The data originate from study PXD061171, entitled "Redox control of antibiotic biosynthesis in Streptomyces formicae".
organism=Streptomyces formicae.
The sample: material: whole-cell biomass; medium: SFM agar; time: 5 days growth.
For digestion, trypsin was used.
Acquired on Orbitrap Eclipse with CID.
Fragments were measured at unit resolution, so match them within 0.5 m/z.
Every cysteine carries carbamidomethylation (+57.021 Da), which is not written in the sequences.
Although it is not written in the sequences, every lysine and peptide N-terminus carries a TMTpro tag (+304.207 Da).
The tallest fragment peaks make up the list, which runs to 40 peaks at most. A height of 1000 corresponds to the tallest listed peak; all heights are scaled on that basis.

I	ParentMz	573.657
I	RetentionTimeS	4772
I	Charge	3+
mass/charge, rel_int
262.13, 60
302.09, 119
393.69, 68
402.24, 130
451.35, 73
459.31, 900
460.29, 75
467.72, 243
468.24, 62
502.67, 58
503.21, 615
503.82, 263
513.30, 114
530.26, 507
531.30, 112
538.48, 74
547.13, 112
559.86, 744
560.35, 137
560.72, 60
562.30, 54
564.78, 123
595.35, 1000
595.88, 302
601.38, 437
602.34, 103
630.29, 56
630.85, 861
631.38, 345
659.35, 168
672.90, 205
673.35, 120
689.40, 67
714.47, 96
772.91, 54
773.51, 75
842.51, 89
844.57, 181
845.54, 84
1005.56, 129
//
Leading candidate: VVDCVGALAAGNLR [0.99]
Modifications: only the fixed ones | Theoretical neutral mass: 1717.9470 Da | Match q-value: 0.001 | From protein: Uncharacterized protein (KY5_6404c, A0A291QIL1) | Residues: 20-33 | Species: Streptomyces formicae
Matched peaks: y3 at 402.24, y4 at 459.31, y4 isotope at 460.29, b7 2+ at 503.21, y5-NH3 at 513.30, y5 at 530.26, y5 isotope at 531.30, b8 2+ at 559.86, b9 2+ at 595.35, y6 at 601.38, y6 isotope at 602.34, b10 2+ at 630.85, b11 2+ at 659.35, y7 at 714.47, b13 2+ at 772.91, y9 at 842.51, b7 at 1005.56